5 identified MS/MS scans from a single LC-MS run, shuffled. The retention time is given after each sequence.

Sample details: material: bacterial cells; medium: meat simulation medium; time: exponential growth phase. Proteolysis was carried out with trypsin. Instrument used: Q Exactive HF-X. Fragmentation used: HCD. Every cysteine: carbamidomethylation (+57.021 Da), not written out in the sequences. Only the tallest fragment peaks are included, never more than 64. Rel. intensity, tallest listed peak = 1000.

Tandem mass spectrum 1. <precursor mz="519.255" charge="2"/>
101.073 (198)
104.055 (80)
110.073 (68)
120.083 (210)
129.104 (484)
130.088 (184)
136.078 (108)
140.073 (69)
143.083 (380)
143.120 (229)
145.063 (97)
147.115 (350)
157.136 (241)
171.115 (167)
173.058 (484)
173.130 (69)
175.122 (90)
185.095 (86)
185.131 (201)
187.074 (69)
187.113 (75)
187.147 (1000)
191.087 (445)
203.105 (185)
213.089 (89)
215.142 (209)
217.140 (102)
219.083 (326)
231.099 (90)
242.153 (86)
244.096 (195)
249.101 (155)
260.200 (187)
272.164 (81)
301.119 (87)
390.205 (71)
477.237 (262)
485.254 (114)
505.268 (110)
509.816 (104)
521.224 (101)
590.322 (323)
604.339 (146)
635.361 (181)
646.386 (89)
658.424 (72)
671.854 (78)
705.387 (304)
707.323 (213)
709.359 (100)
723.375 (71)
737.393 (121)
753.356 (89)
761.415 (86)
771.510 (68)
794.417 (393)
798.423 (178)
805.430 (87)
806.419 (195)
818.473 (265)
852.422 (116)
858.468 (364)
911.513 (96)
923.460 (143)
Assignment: DGAGFLSNEK (confident)
What each peak is: y1 at 147.115, y3 at 390.205, y4 at 477.237, y5 at 590.322, y6 at 737.393, y7 at 794.417, b2 at 173.058, b3 at 244.096, b4 at 301.119, y1-H2O at 129.104, y1-NH3 at 130.088, a2 at 145.063, Imm-F at 120.083
RT: 38.4 min

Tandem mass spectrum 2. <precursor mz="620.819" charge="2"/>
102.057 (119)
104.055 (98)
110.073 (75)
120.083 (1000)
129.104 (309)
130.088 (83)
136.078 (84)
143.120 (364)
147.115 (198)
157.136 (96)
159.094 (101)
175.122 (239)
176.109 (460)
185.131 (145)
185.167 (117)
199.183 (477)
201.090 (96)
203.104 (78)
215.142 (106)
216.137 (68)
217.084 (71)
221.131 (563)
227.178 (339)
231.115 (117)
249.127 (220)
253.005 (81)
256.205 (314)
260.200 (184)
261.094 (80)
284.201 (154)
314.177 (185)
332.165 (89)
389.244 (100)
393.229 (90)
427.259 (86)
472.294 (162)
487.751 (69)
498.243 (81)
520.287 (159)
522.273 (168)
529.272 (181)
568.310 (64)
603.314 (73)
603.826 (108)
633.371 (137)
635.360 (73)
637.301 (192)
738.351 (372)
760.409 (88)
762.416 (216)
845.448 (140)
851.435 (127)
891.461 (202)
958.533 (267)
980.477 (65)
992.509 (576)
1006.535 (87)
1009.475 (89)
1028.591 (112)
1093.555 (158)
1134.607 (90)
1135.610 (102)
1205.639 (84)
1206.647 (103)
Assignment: FTTEELMELK (confident)
What each peak is: y1 at 147.115, y2 at 260.200, y3 at 389.244, y4 at 520.287, y5 at 633.371, y6 at 762.416, y7 at 891.461, y8 at 992.509, y9 at 1093.555, b2 at 249.127, y1-H2O at 129.104, y1-NH3 at 130.088, y8-H2O++ at 487.751, b2-H2O at 231.115, b3-H2O at 332.165, a2 at 221.131, Imm-E at 102.057, Imm-M at 104.055, Imm-F at 120.083
RT: 52.6 min

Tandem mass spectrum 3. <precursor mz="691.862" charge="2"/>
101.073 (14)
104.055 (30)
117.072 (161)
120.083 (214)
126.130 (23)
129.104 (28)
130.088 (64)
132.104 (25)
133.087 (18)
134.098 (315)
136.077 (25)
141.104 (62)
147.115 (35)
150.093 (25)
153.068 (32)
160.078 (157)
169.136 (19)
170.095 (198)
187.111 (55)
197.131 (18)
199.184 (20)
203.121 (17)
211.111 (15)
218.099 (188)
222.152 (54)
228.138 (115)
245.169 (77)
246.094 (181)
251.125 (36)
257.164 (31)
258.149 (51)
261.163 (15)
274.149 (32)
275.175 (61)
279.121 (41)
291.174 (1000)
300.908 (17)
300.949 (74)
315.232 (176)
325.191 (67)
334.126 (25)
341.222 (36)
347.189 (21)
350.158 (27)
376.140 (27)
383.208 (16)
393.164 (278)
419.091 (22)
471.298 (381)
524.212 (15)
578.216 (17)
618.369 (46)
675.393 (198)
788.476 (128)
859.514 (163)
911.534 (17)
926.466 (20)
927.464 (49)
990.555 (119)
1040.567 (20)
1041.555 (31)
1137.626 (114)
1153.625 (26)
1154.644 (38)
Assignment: NMFMALGFPVQK (confident)
What each peak is: y1 at 147.115, y2 at 275.175, y4 at 471.298, y5 at 618.369, y6 at 675.393, y7 at 788.476, y8 at 859.514, y9 at 990.555, y10 at 1137.626, b2 at 246.094, b3 at 393.164, y1-H2O at 129.104, y1-NH3 at 130.088, y2-H2O at 257.164, y2-NH3 at 258.149, b3-NH3 at 376.140, b5-NH3 at 578.216, a2 at 218.099, int(PV-CO) at 169.136, int(PV) at 197.131, int(VQ) at 228.138, int(MF-CO) at 251.125, int(MF) at 279.121, int(PVQ) at 325.191, int(FMA) at 350.158, Imm-Q at 101.073, Imm-M at 104.055, Imm-F at 120.083
RT: 59.8 min

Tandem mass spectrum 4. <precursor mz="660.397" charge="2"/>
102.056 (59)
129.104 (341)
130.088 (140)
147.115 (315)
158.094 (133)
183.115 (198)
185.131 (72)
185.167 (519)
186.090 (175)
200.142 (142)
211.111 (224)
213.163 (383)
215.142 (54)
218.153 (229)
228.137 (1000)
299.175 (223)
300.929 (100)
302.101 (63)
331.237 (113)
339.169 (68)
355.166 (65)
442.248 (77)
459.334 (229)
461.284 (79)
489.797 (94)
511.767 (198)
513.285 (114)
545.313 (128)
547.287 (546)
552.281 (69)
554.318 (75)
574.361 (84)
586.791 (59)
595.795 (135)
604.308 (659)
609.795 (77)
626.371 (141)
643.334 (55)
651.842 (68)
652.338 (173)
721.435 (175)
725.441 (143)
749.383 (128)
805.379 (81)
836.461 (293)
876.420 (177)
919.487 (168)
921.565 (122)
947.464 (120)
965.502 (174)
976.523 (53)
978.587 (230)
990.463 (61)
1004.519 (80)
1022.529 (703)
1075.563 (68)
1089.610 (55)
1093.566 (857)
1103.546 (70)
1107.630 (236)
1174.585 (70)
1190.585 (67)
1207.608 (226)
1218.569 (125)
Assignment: VLEGPVVIAHASK (confident)
What each peak is: y1 at 147.115, y4 at 442.248, y5 at 513.285, y6 at 626.371, y7 at 725.441, y9 at 921.565, y9++ at 461.284, y10 at 978.587, y10++ at 489.797, y11 at 1107.630, y11++ at 554.318, b2 at 213.163, y1-H2O at 129.104, y1-NH3 at 130.088, y11-H2O at 1089.610, y11-H2O++ at 545.313, a2 at 185.167, Imm-E at 102.056
Probably co-isolated: INAGEDFDKLAK [z=2] - y2 at 218.153, b2 at 228.137, b3 at 299.175, y3 at 331.237, y4 at 459.334, y5 at 574.361, y6 at 721.435, y7 at 836.461, y8 at 965.502, b9 at 990.463, y9 at 1022.529, y10 at 1093.566, b10 at 1103.546, b11 at 1174.585, y11 at 1207.608
RT: 40.1 min

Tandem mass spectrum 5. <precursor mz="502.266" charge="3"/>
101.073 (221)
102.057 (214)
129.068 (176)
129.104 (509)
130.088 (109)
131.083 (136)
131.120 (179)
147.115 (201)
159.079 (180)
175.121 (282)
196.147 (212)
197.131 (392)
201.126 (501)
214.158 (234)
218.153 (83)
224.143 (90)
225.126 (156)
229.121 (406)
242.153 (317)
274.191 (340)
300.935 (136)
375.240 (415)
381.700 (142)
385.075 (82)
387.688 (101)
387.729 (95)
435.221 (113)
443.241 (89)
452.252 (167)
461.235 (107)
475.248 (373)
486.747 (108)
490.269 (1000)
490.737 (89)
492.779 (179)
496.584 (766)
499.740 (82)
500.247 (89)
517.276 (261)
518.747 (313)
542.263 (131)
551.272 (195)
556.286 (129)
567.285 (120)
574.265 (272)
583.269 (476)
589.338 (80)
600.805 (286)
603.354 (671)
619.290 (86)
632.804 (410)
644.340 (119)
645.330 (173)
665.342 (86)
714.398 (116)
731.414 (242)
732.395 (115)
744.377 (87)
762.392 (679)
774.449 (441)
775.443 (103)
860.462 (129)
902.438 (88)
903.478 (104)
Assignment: ASKETQEQIDTVR (confident)
What each peak is: y1 at 175.121, y2 at 274.191, y3 at 375.240, y4 at 490.269, y5 at 603.354, y6 at 731.414, y7 at 860.462, b2 at 159.079, b6 at 645.330, b7++ at 387.688, b8 at 902.438, y10-H2O++ at 600.805, y11-NH3++ at 665.342, b5-NH3 at 500.247, a2 at 131.083, Imm-Q at 101.073, Imm-E at 102.057
RT: 27.7 min